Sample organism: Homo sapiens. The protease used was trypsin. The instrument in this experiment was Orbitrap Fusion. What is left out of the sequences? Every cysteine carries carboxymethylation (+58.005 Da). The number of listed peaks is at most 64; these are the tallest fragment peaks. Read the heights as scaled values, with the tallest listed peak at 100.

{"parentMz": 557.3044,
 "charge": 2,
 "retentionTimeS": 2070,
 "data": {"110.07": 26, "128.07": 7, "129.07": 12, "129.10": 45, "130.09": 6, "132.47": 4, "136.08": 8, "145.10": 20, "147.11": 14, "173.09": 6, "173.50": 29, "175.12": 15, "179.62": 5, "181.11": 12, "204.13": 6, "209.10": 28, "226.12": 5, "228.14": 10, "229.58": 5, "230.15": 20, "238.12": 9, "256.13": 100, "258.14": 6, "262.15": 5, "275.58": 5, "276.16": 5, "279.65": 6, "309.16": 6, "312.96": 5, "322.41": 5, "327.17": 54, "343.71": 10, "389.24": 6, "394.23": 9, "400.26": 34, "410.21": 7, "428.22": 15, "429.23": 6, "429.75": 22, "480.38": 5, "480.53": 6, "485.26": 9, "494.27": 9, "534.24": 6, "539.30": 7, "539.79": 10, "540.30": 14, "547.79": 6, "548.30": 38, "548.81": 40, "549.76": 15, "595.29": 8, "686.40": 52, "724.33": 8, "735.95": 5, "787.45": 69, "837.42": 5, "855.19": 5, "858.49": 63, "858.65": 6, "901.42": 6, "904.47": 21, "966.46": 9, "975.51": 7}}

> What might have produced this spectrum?
[Formyl]-VQATKPQASR
Reliability: 0.90
Other candidates: nothing close

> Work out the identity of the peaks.
| m/z | ion |
|---|---|
| 128.07 | b(1) |
| 145.10 | internal AT-CO |
| 173.09 | internal AT |
| 175.12 | y(1) |
| 226.12 | internal PQ |
| 228.14 | a(2) |
| 230.15 | internal TK |
| 238.12 | b(2)-H2O |
| 256.13 | b(2) |
| 262.15 | y(2) |
| 279.65 | y(5)(2+) |
| 309.16 | b(3)-H2O |
| 327.17 | b(3) |
| 343.71 | y(6)(2+) |
| 394.23 | y(7)(2+) |
| 410.21 | b(4)-H2O |
| 428.22 | b(4) |
| 429.75 | y(8)(2+) |
| 485.26 | y(9)-NH3(2+) |
| 540.30 | y(5)-H2O |
| 548.30 | p-H2O(2+) |
| 548.81 | p-NH3(2+) |
| 686.40 | y(6) |
| 787.45 | y(7) |
| 858.49 | y(8) |

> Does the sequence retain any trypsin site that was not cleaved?
No missed cleavages.

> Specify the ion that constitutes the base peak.
m/z 256.13 is assigned as b(2), that is, the first 2 residues (VQ), charge 1+.

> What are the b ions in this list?
b1, b2, b3 and b4.

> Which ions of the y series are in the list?
y1, y2, y5, y6, y7 and y8.